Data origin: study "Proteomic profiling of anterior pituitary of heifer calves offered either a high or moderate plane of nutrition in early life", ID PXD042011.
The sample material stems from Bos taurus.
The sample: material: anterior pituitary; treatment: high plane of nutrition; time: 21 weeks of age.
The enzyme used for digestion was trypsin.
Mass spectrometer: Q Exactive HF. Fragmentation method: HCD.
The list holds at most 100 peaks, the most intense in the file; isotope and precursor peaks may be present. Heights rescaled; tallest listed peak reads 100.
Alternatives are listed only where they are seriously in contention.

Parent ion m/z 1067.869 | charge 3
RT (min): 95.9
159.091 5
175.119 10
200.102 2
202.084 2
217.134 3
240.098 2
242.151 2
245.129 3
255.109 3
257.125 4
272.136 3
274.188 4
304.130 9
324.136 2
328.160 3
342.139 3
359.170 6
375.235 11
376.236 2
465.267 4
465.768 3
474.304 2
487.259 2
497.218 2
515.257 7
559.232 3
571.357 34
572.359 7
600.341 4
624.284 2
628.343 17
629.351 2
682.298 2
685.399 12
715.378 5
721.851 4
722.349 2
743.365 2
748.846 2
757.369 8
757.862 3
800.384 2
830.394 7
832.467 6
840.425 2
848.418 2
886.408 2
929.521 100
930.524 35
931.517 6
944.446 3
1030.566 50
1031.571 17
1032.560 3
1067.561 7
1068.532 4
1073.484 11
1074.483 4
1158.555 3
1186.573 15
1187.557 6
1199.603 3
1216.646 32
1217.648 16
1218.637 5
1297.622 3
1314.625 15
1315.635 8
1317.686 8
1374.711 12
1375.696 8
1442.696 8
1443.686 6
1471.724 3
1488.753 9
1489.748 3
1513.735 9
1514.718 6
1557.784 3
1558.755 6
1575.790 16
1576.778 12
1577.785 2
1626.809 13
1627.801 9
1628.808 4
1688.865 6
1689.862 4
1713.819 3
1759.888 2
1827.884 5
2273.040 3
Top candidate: DRSGVISDNELQQALSNGTWTPFNPVTVR
Confidence: 99%
Modified residues: none; Molecular formula: C138H217N41O47; Monoisotopic mass: 3200.5851 Da; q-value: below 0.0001; From protein: Programmed cell death protein 6 (PDCD6, A0AAA9T4F5); Precursor neutral mass: 3200.585 Da
Marked peaks: 929.52 = y(8) | 1030.57 = y(9) | 930.52 = y(8) M+1 | 571.36 = y(5) | 1216.65 = y(10) | 628.34 = b(6) | 1031.57 = y(9) M+1 | 1217.65 = y(10) M+1 | 1575.79 = y(14) | 1314.63 = b(12) | 1186.57 = b(11) | 1626.81 = b(15) | 685.40 = y(6) | 1374.71 = y(12) | 375.24 = y(3) | 1073.48 = b(10) | 175.12 = y(1) | 1488.75 = y(13) | 1513.74 = b(14) | 1627.80 = b(15) M+1 | 1315.64 = b(12) M+1 | 1442.70 = b(13) | 757.37 = b(14)(2+) | 1317.69 = y(11) | 830.39 = b(8) | 572.36 = y(5) M+1 | 515.26 = b(5) | 359.17 = b(3) | 1558.76 = y(14)-NH3 | 1688.87 = y(15) | 832.47 = y(7) | 159.09 = immonium W | 1827.88 = b(17) | 715.38 = b(7) | 721.85 = b(13)(2+) | 257.13 = int. QQ | 1074.48 = b(10) M+1 | 1689.86 = y(15) M+1 | 274.19 = y(2) | 1628.81 = b(15) M+2 | 465.27 = y(8)(2+) | 465.77 = y(8)(2+) M+1 | 1489.75 = y(13) M+1 | 245.13 = int. PF | 1713.82 = b(16) | 255.11 = b(2)-NH3 | 217.13 = int. PF-CO | 944.45 = b(9) | 272.14 = b(2) | 1471.72 = y(13)-NH3 | 1557.78 = y(14)-H2O | 328.16 = int. QQA | 1297.62 = b(12)-NH3 | 342.14 = b(3)-NH3 | 200.10 = int. QA | 1759.89 = y(16) | 629.35 = b(6) M+1 | 848.42 = b(16)-H2O(2+) | 376.24 = y(3) M+1 | 474.30 = y(4) | 748.85 = b(14)-NH3(2+) | 202.08 = int. SN | 722.35 = b(13)(2+) M+1 | 242.15 = int. LQ | 487.26 = a(5)